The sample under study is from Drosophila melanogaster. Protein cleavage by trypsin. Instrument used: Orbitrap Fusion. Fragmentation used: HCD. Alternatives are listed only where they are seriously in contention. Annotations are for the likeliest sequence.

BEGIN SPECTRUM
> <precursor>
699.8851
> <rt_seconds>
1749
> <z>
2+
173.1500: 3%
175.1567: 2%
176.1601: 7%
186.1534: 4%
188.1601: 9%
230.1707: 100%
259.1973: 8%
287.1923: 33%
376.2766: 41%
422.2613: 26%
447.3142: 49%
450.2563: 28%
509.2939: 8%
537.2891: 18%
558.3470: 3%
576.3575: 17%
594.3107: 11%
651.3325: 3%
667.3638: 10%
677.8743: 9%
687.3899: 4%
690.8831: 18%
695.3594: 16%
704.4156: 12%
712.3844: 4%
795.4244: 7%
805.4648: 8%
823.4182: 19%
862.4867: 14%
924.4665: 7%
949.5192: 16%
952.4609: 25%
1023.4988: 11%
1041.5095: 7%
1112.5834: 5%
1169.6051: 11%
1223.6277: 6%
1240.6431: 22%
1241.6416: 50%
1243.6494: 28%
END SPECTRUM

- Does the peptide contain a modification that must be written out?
  Yes. To report: a TMT 6/10/11-plex tag on the N-terminus and a TMT 6/10/11-plex tag on K9.

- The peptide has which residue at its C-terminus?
  K, that is, lysine.

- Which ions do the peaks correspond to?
  376.2766 y1, 447.3142 y2, 576.3575 y3, 704.4156 y4, 805.4648 y5, 862.4867 y6, 949.5192 y7, 1112.5834 y8, 287.1923 b1, 450.2563 b2, 537.2891 b3, 594.3107 b4, 695.3594 b5, 823.4182 b6, 952.4609 b7, 1023.4988 b8, 558.3470 y3-18, 687.3899 y4-17, 259.1973 a1, 422.2613 a2, 509.2939 a3, 667.3638 a5, 795.4244 a6, 924.4665 a7, 690.8831 p-18(2+), 230.1707 tag ion

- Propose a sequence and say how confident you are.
  (tmt)-GYSGTQEAK(tmt)
How sure: 99%
Other possibilities: n/a

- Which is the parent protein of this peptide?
  Diuretic hormone class 2 (Dh31, Q9VLK4), residues 84 to 92.